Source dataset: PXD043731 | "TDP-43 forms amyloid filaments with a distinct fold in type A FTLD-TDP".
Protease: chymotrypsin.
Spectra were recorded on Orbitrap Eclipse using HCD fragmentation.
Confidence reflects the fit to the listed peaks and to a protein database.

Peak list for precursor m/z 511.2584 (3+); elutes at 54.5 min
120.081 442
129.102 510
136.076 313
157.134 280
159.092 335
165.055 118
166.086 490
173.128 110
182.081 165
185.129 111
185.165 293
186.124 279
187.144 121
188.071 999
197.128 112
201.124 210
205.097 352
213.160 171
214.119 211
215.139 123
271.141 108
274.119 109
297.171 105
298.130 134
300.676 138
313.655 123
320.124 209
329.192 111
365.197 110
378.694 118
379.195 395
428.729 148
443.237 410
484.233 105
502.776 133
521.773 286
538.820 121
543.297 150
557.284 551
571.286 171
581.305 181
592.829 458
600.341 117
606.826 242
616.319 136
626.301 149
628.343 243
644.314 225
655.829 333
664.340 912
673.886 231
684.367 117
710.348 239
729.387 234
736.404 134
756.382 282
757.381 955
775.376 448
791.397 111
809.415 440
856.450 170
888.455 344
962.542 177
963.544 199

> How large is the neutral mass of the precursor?
1530.753 Da, from (m/z − 1.00728) × 3.

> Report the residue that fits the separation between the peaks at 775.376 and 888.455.
Difference 113.079, in line with leucine or isoleucine (L/I) (residue mass 113.084).

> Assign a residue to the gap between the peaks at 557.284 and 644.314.
The spacing of 87.030 matches serine (S), whose residue mass is 87.032.

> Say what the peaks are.
205.10 [y1 +W] | 320.12 [y2 +D] | 775.38 [y6] | 888.46 [y7 +L] | 329.19 [b3 +RAT] | 443.24 [b4 +N] | 557.28 [b5 +N] | 644.31 [b6 +S] | 379.20 [b7 2+ +L] | 521.77 [b9 2+ +ER] | 606.83 [b11 2+ +AV] | 664.34 [b12 2+ +D] | 626.30 [b6-H2O] | 313.66 [b6-H2O 2+] | 655.83 [b12-NH3 2+] | 616.32 [a6] | 159.09 [imm(W)]

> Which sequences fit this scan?
  RATNNSLERAVDW - 99%

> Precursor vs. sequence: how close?
Calculated m/z: 511.2586; error: -0.3 ppm.

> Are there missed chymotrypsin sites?
1, namely after L7.

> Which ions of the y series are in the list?
y1, y2, y6 and y7.